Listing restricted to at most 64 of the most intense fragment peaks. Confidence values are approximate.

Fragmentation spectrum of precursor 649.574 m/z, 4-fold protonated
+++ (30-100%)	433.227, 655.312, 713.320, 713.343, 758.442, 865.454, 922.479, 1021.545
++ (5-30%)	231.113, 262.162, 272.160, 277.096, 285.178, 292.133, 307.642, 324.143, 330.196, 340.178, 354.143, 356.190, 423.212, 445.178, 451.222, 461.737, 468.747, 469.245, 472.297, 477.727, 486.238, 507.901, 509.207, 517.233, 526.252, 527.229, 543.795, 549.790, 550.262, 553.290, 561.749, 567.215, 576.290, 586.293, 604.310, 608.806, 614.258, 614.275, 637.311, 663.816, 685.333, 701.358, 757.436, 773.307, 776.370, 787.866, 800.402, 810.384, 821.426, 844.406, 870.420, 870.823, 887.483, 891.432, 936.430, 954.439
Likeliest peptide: YQGQHVPGSPFQFTVGPLGEGGAHK - very strong, 99%
Molecular formula: C118H171N33O34
Calculated monoisotopic mass: 2594.2666 Da
Share of listed intensity explained: 47%
Cleavages seen: 13 of 24
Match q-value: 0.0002
Precursor neutral mass: 2594.267 Da
Order not fixed by the main ion series: G3-H5, G8-S9, F11-Q12, F13-T14, P17-L18, G19-E20, G21-K25
Labelled peaks:
469.245: y5
655.312: y7
865.454: y9
433.227: y9(2+)
922.479: y10
461.737: y10(2+)
1021.545: y11
821.426: y16(2+)
608.806: y24(4+)
292.133: b2
614.275: b5
307.642: b5(2+)
713.343: b6
810.384: b7
954.439: b9
477.727: b9(2+)
526.252: b10(2+)
663.816: b12(2+)
787.866: b14(2+)
637.311: y7-H2O
553.290: y12-NH3(2+)
936.430: b9-H2O
486.238: int(PGSPF)

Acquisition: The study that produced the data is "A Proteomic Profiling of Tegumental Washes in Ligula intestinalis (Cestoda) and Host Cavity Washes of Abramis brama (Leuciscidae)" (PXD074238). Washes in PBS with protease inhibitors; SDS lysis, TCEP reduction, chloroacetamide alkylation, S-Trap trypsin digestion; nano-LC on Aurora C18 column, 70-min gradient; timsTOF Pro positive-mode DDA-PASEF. Sample details: extract: PBS wash with protease inhibitors. The protease here was trypsin. Measurements were performed with timsTOF Pro as the instrument.